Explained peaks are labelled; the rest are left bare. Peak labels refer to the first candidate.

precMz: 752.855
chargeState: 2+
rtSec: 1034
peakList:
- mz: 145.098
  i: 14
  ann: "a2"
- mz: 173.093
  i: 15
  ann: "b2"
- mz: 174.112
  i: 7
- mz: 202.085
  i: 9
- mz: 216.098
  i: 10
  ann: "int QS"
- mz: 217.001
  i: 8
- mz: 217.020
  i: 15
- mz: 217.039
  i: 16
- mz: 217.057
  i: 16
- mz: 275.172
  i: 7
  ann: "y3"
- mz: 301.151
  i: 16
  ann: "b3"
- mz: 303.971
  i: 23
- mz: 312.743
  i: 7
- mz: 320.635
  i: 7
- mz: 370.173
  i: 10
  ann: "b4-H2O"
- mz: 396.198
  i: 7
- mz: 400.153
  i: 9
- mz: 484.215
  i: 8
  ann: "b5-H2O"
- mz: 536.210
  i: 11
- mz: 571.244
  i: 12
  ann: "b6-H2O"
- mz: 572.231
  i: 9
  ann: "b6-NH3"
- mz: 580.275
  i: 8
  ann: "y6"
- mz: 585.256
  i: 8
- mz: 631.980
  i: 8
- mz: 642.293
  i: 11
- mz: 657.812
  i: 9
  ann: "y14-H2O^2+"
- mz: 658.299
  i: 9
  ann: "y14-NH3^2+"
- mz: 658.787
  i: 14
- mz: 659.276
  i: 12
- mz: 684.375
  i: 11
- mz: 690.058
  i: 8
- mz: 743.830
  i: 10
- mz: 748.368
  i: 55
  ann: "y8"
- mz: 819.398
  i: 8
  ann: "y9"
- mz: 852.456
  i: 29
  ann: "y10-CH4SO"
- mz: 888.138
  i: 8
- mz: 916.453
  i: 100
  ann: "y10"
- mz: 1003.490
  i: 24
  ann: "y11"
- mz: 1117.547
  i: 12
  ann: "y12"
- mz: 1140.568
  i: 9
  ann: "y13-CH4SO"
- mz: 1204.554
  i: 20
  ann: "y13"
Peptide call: TAQSNSPAPASAM(ox)AGK - 99%
Modifications: oxidation on M13
Explained intensity: 63%
Cleavages seen: 9 of 15
Protein: Vesicle-associated membrane protein-associated protein B (VAPB, A2VDZ9)
Residues: 201-216
Observed mass: 1503.695 Da

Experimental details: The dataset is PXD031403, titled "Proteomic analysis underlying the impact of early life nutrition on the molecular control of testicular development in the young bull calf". Organism of origin: Bos taurus. Sample conditions: material: testes parenchyma. The proteins were cleaved with trypsin. Setup: Q Exactive, HCD.